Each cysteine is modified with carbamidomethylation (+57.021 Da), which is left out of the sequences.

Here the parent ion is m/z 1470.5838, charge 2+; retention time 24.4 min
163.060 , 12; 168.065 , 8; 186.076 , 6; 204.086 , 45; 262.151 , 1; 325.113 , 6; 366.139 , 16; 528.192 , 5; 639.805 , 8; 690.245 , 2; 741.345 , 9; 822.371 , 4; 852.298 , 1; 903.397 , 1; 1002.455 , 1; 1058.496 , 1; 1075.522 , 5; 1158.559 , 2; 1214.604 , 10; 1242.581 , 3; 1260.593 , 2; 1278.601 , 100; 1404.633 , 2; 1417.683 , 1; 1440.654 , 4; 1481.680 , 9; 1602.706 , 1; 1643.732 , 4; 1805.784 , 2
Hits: none found
Neutral mass: 2939.153 Da

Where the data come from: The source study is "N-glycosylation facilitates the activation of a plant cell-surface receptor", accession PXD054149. Sample from Arabidopsis thaliana. Conditions of this sample: material: seedlings, MIK2-HA gel band; genotype: 35S::MIK2-HA overexpression; time: 2 weeks; medium: 1/2 MS plates; extract: anti-HA immunoprecipitation, in-gel trypsin digest. Proteolytic enzyme: trypsin. Acquisition details: instrument Orbitrap Fusion Lumos, fragmentation HCD.